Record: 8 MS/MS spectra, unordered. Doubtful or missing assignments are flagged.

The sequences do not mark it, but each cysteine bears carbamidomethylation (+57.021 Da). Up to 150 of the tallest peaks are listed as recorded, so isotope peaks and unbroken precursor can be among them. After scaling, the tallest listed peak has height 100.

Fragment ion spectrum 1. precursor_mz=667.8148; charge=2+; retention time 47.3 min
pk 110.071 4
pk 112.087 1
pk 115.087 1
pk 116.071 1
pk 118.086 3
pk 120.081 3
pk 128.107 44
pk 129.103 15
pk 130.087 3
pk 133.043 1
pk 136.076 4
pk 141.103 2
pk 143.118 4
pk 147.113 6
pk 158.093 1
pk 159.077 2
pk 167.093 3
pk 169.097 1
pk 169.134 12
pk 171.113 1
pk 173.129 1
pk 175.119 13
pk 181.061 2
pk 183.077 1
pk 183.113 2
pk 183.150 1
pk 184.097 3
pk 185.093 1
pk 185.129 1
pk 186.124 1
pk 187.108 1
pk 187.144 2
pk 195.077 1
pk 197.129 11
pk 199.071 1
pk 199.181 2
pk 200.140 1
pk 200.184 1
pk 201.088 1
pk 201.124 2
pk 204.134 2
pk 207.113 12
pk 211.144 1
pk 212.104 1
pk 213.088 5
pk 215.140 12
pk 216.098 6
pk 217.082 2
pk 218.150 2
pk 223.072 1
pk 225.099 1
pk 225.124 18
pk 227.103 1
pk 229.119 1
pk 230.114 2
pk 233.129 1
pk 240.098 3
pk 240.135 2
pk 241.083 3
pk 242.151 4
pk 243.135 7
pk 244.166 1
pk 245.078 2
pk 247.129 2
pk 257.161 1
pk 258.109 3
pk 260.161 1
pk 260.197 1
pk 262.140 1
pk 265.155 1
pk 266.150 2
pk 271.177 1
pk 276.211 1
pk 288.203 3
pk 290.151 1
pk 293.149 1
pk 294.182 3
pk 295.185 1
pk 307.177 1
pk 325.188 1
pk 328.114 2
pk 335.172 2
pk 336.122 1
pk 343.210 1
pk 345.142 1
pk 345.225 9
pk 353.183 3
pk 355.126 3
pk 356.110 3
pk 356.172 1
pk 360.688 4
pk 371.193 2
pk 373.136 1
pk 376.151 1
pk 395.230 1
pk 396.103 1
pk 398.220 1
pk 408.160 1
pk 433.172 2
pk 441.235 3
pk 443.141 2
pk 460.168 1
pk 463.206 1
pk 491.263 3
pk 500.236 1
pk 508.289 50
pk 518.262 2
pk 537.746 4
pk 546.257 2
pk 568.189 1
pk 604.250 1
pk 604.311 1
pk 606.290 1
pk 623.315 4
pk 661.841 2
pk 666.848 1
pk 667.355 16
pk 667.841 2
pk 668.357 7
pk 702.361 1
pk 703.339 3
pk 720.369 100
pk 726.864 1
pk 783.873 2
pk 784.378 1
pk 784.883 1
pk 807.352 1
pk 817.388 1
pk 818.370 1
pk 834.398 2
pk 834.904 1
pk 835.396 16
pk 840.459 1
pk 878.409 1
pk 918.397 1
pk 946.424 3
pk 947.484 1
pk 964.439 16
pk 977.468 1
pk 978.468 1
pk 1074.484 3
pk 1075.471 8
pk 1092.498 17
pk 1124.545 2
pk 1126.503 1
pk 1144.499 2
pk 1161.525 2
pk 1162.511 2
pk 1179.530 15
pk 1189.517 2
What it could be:
1) [+42.0106]-LSQEDPDYGIR - 99%
Neutral mass: 1333.615 Da
Fragment assignments: Imm-R-NH3 (112.09), a(1) (128.11), Imm-Y (136.08), int. GI-CO (143.12), y(1)-NH3 (158.09), int. GI (171.11), y(1) (175.12), int. DP-CO (185.09), int. DP (213.09), a(2) (215.14), int. SQ (216.10), int. ED-CO (217.08), b(2)-H2O (225.12), int. QE-CO (230.11), int. QE-H2O (240.10), b(2) (243.14), int. ED (245.08), int. QE (258.11), y(2)-NH3 (271.18), y(2) (288.20), int. DPD (328.11), int. DYG (336.12), int. SQE (345.14), y(3) (345.23), b(3)-H2O (353.18), int. QED-H2O (355.13), y(6)²⁺ (360.69), b(3) (371.19), int. QED (373.14), int. PDY (376.15), int. PDYG (433.17), int. SQED (460.17), y(4)-NH3 (491.26), b(4) (500.24), y(4) (508.29), y(9)-H2O²⁺ (537.75), int. PDYGI (546.26), y(5)-NH3 (606.29), y(5) (623.32), y(6)-H2O (702.36), y(6)-NH3 (703.34), y(6) (720.37), y(7)-H2O (817.39), y(7)-NH3 (818.37), y(7) (835.40), y(8)-H2O (946.42), y(8) (964.44), y(9)-H2O (1074.48), y(9)-NH3 (1075.47), y(9) (1092.50), y(10)-H2O (1161.53), y(10)-NH3 (1162.51), y(10) (1179.53)

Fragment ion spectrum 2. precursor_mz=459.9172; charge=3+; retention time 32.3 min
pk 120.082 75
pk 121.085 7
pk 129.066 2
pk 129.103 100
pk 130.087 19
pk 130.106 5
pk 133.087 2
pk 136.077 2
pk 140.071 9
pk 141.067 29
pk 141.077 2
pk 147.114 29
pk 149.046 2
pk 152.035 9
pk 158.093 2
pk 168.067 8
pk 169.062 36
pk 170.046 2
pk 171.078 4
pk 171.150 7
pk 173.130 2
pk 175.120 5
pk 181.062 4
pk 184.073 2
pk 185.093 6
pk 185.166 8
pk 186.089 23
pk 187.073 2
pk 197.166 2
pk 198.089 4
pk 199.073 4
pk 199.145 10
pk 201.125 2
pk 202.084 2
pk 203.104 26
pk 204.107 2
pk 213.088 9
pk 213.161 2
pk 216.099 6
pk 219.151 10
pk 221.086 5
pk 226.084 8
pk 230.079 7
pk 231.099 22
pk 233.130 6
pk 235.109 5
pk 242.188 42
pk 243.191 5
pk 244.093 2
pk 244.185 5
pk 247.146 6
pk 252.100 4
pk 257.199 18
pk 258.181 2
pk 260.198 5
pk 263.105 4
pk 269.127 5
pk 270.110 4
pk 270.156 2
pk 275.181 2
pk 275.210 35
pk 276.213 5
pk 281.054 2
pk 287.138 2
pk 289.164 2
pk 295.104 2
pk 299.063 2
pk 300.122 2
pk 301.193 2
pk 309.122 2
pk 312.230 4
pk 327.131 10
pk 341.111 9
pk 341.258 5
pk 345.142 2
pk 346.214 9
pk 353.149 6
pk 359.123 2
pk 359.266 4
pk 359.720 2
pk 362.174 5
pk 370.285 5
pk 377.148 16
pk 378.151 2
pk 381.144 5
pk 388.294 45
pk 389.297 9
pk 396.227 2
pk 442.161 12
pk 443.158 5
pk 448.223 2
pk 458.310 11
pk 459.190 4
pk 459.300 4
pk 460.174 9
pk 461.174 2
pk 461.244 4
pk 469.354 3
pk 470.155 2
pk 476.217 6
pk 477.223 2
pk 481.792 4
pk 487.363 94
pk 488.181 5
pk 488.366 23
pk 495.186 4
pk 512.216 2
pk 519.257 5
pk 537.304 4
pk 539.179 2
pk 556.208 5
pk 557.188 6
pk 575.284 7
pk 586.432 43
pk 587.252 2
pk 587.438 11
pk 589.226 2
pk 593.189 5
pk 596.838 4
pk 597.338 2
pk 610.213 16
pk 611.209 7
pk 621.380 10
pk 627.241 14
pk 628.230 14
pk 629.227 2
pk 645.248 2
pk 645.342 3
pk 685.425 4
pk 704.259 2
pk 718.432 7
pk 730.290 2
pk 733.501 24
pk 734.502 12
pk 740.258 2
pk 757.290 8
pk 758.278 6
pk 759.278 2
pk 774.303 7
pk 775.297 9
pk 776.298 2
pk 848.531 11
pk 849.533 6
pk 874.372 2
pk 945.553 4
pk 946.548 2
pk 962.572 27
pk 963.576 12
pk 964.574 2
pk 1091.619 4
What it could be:
1) [+43.0058]-TAAENDFVVLKK - 90%
Neutral mass: 1376.730 Da
Fragment assignments: Imm-F (120.08), Imm-F isotope (121.09), y(1)-H2O (129.10), y(1)-NH3 (130.09), y(1)-H2O isotope (130.11), y(1) (147.11), int. VV-CO (171.15), int. VL-CO (185.17), b(2)-H2O (198.09), int. VV (199.15), int. ND-CO (202.08), int. VL (213.16), b(2) (216.10), int. FV-CO (219.15), int. EN-H2O (226.08), int. ND (230.08), int. DF-CO (235.11), int. LK (242.19), int. LK isotope (243.19), int. EN (244.09), y(4)²⁺ (244.19), int. FV (247.15), y(2)-H2O (257.20), y(2)-NH3 (258.18), int. DF (263.11), b(3)-H2O (269.13), y(2) (275.21), y(2) isotope (276.21), b(3) (287.14), int. VVL (312.23), int. END-H2O (341.11), int. VLK (341.26), int. FVV (346.21), int. END (359.12), int. DFV (362.17), y(3)-H2O (370.29), int. NDF (377.15), int. NDF isotope (378.15), y(3) (388.29), y(3) isotope (389.30), int. FVVL (459.30), int. DFVV (461.24), y(4)-H2O (469.35), int. NDFV (476.22), int. NDFV isotope (477.22), y(8)²⁺ (481.79), y(4) (487.36), y(4) isotope (488.37), b(5)-H2O (512.22), y(9)-H2O²⁺ (537.30), y(5) (586.43), y(5) isotope (587.44), b(6)-H2O (627.24), b(6)-NH3 (628.23), b(6)-NH3 isotope (629.23), b(6) (645.25), y(6) (733.50), y(6) isotope (734.50), b(7)-H2O (774.30), b(7)-NH3 (775.30), b(7)-NH3 isotope (776.30), y(7) (848.53), y(7) isotope (849.53), b(8)-NH3 (874.37), y(8)-NH3 (945.55), y(8)-NH3 isotope (946.55), y(8) (962.57), y(8) isotope (963.58), y(8) 2nd isotope (964.57), y(9) (1091.62)

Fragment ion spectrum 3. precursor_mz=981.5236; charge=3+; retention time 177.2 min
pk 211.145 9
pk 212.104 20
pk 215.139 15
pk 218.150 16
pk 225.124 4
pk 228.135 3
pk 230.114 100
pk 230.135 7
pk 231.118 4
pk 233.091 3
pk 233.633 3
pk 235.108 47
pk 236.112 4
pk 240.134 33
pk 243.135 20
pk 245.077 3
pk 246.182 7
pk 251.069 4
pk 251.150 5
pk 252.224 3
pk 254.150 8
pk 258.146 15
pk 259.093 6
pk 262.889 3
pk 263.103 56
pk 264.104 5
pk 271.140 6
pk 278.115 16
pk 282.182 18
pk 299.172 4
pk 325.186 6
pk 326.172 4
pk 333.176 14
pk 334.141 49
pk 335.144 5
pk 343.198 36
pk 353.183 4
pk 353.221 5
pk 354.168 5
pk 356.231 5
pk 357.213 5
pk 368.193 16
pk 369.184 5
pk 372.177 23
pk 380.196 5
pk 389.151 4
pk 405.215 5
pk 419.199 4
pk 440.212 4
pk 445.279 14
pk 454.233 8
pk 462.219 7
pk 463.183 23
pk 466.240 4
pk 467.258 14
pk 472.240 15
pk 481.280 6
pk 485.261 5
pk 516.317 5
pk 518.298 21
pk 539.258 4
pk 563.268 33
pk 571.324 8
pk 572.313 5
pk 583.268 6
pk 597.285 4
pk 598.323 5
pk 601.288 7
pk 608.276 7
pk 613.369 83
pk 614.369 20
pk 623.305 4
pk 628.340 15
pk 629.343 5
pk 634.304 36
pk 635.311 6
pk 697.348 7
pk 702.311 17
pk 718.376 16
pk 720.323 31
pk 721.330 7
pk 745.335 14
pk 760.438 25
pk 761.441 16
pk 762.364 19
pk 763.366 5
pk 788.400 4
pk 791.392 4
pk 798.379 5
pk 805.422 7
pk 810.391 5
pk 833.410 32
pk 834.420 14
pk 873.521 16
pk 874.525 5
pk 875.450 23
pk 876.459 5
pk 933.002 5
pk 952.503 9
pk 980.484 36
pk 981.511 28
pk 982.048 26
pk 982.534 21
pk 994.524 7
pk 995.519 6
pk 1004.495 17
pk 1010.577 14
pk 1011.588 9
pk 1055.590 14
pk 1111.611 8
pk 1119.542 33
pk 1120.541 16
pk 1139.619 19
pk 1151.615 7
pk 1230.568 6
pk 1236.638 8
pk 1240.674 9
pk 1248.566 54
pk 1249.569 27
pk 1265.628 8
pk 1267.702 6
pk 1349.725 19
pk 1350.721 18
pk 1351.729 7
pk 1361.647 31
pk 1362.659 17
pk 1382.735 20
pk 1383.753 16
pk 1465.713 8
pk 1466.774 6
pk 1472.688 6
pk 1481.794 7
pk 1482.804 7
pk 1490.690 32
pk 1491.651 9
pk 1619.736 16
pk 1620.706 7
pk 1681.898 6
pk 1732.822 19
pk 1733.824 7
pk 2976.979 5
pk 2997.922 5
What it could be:
1) DFAEKELFPIAAQVDKEHLFPAAQVK via the M+1 peak - 80%
2) DFAEKELFPIAAQ[+0.9840]VDKEHLFPAAQVK - 10%
Deamidation and a 13C precursor both add about 1 Da.
Neutral mass: 2941.549 Da (M+1 peak)
Fragment assignments (top candidate): a(2) (235.11), a(2) isotope (236.11), int. PAA (240.13), y(2) (246.18), b(2) (263.10), b(2) isotope (264.10), int. AAQ (271.14), int. PIA (282.18), int. AQV (299.17), b(3) (334.14), b(3) isotope (335.14), int. VDK (343.20), int. PIAA (353.22), y(3)-H2O (356.23), y(3)-NH3 (357.21), int. PAAQ (368.19), int. EHL (380.20), y(4) (445.28), b(4) (463.18), int. PAAQV (467.26), int. VDKE (472.24), int. PIAAQ (481.28), y(5) (516.32), int. KELF (518.30), b(9)²⁺ (539.26), y(6) (613.37), y(6) isotope (614.37), b(6)-H2O (702.31), b(6) (720.32), b(6) isotope (721.33), y(7) (760.44), y(7) isotope (761.44), b(7) (833.41), b(7) isotope (834.42), y(8) (873.52), y(8) isotope (874.53), y(17)²⁺ (933.00), y(9) (1010.58), y(9) isotope (1011.59), y(20)²⁺ (1111.61), y(10) (1139.62), y(11) (1267.70), y(12) (1382.74), y(13) (1481.79), y(13) isotope (1482.80)

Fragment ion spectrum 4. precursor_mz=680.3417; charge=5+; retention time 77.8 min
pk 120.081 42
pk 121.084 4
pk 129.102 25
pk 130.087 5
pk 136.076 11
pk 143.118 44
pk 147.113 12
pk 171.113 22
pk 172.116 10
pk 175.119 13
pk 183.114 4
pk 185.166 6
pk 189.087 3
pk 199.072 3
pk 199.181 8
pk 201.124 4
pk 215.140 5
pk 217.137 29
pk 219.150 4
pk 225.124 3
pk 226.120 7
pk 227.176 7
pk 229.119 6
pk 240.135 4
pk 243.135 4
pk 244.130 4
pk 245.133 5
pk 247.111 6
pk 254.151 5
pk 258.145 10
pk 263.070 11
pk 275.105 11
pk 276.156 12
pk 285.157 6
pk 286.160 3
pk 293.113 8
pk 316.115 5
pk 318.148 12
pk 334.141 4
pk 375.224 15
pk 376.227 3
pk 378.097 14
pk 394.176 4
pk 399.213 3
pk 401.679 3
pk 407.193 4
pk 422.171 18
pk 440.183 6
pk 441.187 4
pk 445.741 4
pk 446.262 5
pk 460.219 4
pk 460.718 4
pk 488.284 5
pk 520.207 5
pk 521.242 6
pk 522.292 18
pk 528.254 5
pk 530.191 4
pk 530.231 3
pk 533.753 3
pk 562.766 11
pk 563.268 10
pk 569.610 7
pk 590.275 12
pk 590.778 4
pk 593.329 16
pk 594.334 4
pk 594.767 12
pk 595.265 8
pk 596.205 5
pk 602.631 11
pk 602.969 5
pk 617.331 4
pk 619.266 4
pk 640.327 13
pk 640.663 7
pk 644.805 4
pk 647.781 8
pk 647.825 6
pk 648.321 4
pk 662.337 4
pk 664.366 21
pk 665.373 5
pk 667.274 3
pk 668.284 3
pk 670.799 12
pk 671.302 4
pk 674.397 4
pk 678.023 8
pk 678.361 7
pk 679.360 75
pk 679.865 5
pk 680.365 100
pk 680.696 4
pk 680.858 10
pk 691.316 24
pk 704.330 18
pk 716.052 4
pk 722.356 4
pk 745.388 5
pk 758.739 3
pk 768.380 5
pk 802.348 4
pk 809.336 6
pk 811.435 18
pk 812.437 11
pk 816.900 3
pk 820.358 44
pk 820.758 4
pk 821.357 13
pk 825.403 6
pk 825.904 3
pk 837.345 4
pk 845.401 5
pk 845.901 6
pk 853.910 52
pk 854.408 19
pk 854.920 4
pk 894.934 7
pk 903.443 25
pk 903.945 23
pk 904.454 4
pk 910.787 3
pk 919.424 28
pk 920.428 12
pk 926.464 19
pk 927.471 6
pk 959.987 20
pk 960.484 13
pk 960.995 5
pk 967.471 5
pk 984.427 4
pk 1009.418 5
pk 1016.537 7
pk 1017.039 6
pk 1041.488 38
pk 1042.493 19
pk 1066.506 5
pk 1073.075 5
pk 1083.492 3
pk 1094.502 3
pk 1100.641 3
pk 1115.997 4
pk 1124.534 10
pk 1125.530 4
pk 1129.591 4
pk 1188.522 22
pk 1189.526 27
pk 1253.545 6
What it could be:
1) MIDKYASEDAELLLVGNKLDCETDREITR - 99%
Neutral mass: 3396.672 Da
Fragment assignments: Imm-Y (136.08), y(1) (175.12), a(2) (217.14), b(2) (245.13), int. EDA (316.12), int. DKY (407.19), y(7)²⁺ (445.74), y(14)³⁺ (569.61), y(9)²⁺ (590.28), y(9)²⁺ isotope (590.78), y(15)³⁺ (602.63), y(15)³⁺ isotope (602.97), y(16)³⁺ (640.33), y(16)³⁺ isotope (640.66), y(10)²⁺ (647.78), y(5) (674.40), y(17)³⁺ (678.02), y(17)³⁺ isotope (678.36), y(11)²⁺ (704.33), b(6) (722.36), y(19)³⁺ (758.74), y(12)²⁺ (768.38), y(13)-NH3²⁺ (816.90), y(21)³⁺ (820.76), y(13)²⁺ (825.40), y(13)²⁺ isotope (825.90), y(14)-NH3²⁺ (845.40), y(14)-NH3²⁺ isotope (845.90), y(14)²⁺ (853.91), y(14)²⁺ isotope (854.41), y(15)-NH3²⁺ (894.93), y(15)²⁺ (903.44), y(15)²⁺ isotope (903.95), y(15)²⁺ 2nd isotope (904.45), y(16)²⁺ (959.99), y(16)²⁺ isotope (960.48), y(17)²⁺ (1016.54), y(17)²⁺ isotope (1017.04), y(18)²⁺ (1073.08), b(11) (1253.55)

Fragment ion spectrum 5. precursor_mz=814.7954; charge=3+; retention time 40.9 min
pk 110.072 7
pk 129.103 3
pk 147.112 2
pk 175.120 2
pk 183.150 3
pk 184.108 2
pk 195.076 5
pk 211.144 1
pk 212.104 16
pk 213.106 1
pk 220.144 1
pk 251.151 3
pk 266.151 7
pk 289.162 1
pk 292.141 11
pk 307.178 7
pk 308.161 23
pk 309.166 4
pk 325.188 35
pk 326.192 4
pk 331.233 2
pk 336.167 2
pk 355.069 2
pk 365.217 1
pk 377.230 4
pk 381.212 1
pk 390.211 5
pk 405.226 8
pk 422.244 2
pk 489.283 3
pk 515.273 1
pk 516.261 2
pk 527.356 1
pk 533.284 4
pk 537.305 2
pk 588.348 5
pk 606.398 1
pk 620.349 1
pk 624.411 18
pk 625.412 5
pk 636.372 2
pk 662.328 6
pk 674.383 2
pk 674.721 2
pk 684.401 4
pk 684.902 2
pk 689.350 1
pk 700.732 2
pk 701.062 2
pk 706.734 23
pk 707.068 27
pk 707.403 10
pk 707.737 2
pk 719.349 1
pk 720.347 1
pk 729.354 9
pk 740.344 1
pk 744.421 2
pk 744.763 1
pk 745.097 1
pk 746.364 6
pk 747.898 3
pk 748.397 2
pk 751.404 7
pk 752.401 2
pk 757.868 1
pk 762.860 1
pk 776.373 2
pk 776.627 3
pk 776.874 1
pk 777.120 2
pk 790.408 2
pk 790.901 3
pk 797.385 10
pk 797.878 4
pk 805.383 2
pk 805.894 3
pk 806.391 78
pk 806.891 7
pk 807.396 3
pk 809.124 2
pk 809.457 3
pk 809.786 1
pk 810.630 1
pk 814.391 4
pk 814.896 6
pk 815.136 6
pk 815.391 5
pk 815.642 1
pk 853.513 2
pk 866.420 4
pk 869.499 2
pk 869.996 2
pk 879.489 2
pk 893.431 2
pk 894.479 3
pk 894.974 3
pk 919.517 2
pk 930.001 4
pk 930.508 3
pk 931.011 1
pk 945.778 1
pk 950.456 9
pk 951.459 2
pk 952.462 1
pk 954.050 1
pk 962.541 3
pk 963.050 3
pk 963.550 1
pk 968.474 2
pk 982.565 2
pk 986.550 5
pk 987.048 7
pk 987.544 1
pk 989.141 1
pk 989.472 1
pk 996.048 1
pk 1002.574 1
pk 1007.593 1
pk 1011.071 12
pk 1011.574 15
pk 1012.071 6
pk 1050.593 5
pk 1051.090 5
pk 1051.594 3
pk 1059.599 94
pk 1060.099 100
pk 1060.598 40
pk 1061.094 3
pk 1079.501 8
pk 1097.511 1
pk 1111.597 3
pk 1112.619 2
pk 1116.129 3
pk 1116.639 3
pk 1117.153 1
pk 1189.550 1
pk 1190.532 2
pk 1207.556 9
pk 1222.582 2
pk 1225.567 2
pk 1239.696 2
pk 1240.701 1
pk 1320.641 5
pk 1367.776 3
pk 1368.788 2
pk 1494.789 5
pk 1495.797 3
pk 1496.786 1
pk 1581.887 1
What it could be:
1) NPLPPSVGVVDKKEETQPPVALK - 99%
Neutral mass: 2441.364 Da
Fragment assignments: y(1)-H2O (129.10), y(1) (147.11), int. PL-CO (183.15), a(2) (184.11), b(2)-NH3 (195.08), int. PL (211.14), b(2) (212.10), b(2) isotope (213.11), b(3)-H2O (307.18), b(3)-NH3 (308.16), b(3)-NH3 isotope (309.17), b(3) (325.19), b(3) isotope (326.19), y(3) (331.23), int. PPVA (365.22), int. PPSV (381.21), b(4) (422.24), y(5) (527.36), int. PPSVGV (537.31), y(11)²⁺ (620.35), y(6) (624.41), y(6) isotope (625.41), y(12)²⁺ (684.40), y(12)²⁺ isotope (684.90), y(20)³⁺ (706.73), y(20)³⁺ isotope (707.07), y(20)³⁺ 2nd isotope (707.40), y(20)³⁺ 3rd isotope (707.74), precursor-NH3³⁺ (809.12), precursor-NH3³⁺ isotope (809.46), precursor-NH3³⁺ 2nd isotope (809.79), y(8) (853.51), y(16)²⁺ (869.50), y(16)²⁺ isotope (870.00), y(18)²⁺ (962.54), y(18)²⁺ isotope (963.05), y(18)²⁺ 2nd isotope (963.55), y(9) (982.57), y(19)-NH3²⁺ (1002.57), y(19)²⁺ (1011.07), y(19)²⁺ isotope (1011.57), y(19)²⁺ 2nd isotope (1012.07), y(20)-H2O²⁺ (1050.59), y(20)-H2O²⁺ isotope (1051.09), y(20)-H2O²⁺ 2nd isotope (1051.59), y(20)²⁺ (1059.60), y(20)²⁺ isotope (1060.10), y(20)²⁺ 2nd isotope (1060.60), y(20)²⁺ 3rd isotope (1061.09), y(10) (1111.60), y(21)²⁺ (1116.13), y(21)²⁺ isotope (1116.64), y(11) (1239.70), y(11) isotope (1240.70), y(12) (1367.78), y(12) isotope (1368.79), y(14) (1581.89)

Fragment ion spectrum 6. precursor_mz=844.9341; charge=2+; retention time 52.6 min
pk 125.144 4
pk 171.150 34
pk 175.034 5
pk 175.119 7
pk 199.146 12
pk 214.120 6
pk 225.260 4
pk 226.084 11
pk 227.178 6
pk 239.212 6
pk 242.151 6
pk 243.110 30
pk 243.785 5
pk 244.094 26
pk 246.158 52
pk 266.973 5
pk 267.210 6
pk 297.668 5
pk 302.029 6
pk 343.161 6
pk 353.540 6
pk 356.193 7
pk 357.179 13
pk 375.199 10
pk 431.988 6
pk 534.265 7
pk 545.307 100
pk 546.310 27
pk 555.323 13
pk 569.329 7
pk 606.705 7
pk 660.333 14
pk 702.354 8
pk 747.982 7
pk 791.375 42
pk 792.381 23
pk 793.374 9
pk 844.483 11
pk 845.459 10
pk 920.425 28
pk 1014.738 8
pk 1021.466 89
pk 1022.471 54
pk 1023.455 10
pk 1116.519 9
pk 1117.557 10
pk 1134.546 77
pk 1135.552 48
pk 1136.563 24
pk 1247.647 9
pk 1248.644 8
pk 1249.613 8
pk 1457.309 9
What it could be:
1) VVN[+0.9840]QLLTEMDGLEAR - 70%
2) VVNQ[+0.9840]LLTEMDGLEAR - 30%
The doubt is over which residue is modified.
Neutral mass: 1687.854 Da
Fragment assignments (top candidate): a(2) (171.15), y(1) (175.12), b(2) (199.15), int. LL (227.18), int. QL (242.15), int. N[+0.9840]Q (244.09), y(2) (246.16), int. VN[+0.9840]Q (343.16), int. N[+0.9840]QL (357.18), y(3) (375.20), y(5) (545.31), y(5) isotope (546.31), b(5) (555.32), y(6) (660.33), y(7) (791.38), y(7) isotope (792.38), y(8) (920.43), y(9) (1021.47), y(9) isotope (1022.47), y(10)-H2O (1116.52), y(10) (1134.55), y(10) isotope (1135.55), y(10) 2nd isotope (1136.56), y(11) (1247.65), y(11) isotope (1248.64)

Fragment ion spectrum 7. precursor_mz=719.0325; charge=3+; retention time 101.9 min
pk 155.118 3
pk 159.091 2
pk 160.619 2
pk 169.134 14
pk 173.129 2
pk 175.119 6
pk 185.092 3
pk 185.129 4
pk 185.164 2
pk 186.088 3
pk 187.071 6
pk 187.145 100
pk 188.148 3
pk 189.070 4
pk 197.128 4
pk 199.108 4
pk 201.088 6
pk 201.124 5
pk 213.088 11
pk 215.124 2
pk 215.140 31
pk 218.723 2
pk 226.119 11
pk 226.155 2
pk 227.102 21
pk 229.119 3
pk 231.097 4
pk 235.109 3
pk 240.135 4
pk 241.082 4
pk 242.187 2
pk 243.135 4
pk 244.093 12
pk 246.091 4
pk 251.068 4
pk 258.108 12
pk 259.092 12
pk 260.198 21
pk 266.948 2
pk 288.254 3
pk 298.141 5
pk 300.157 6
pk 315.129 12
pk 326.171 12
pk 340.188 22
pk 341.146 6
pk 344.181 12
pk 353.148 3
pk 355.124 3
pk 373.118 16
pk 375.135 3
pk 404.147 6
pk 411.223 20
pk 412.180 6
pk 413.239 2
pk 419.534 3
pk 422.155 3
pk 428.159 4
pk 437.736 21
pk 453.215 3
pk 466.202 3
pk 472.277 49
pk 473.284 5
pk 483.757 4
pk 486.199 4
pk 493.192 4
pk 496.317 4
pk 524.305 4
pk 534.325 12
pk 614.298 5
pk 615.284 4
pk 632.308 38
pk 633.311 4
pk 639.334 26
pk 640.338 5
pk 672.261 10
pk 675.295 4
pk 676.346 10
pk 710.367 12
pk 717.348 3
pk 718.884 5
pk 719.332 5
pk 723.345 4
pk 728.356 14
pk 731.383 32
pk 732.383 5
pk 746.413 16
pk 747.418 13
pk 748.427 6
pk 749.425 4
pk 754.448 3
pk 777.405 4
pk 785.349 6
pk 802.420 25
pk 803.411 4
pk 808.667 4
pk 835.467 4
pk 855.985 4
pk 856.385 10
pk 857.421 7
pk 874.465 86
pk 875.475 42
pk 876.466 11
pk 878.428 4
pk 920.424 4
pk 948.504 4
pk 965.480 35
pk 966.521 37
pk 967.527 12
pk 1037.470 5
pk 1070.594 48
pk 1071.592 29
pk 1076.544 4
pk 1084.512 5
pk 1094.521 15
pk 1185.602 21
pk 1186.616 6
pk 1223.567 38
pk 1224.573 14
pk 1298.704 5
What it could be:
1) IFQISKTIEEYAVCPDLK via the M+1 peak - 45%
2) IFQ[+0.9840]ISKTIEEYAVCPDLK - 40%
Deamidation and a 13C precursor both add about 1 Da.
Neutral mass: 2154.076 Da (M+1 peak)
Fragment assignments (top candidate): y(2)-H2O (242.19), y(2) (260.20), int. PDL (326.17), int. TIE (344.18), int. CPD (373.12), int. EEY-H2O (404.15), int. EEY (422.16), y(4) (472.28), y(4) isotope (473.28), int. EEYA (493.19), y(5)-H2O (614.30), y(5)-NH3 (615.28), y(5) (632.31), y(5) isotope (633.31), y(6) (731.38), y(6) isotope (732.38), y(7) (802.42), y(15)-H2O²⁺ (874.47), y(8) (965.48), y(9) (1094.52), y(10) (1223.57), y(10) isotope (1224.57)
Likely interfering peptide: MGGEAPELALDPVPQDASTKK (3+), giving b(2) (189.07), b(3) (246.09), b(4) (375.14), y(5) (534.33), b(8) (785.35), b(9) (856.39), y(10) (1070.59), y(12) (1298.70)

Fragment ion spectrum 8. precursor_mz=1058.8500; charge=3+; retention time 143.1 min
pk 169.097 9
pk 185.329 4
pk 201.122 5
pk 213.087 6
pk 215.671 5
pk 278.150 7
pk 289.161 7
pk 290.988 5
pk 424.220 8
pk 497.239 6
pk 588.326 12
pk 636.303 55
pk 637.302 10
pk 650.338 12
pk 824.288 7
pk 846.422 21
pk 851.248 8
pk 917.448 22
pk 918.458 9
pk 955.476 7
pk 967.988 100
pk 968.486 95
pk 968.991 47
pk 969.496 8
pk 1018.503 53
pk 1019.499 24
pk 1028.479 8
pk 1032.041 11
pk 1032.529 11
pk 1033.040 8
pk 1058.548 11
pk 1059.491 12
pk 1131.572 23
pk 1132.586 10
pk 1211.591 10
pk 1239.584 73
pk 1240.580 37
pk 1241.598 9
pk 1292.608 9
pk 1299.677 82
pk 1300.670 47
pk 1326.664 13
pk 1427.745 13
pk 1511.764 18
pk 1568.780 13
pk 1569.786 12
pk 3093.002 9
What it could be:
1) KSDLFQEDLYPPTAGPDPALTAEEWLGGR via the M+1 peak - 90%
Neutral mass: 3173.528 Da (M+1 peak)
Fragment assignments: int. PA (169.10), int. PD (213.09), y(3) (289.16), int. PPTAG (424.22), y(5) (588.33), y(12)²⁺ (650.34), y(7) (846.42), y(8) (917.45), y(8) isotope (918.46), y(19)²⁺ (967.99), y(19)²⁺ isotope (968.49), y(19)²⁺ 2nd isotope (968.99), y(19)²⁺ 3rd isotope (969.50), y(9) (1018.50), y(9) isotope (1019.50), y(10) (1131.57), a(10) (1211.59), b(10) (1239.58), b(10) isotope (1240.58), y(12) (1299.68), y(12) isotope (1300.67), y(14) (1511.76), y(15) (1568.78), y(15) isotope (1569.79)

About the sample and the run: This one is from Homo sapiens. Digest: trypsin. Peptides were fragmented with HCD.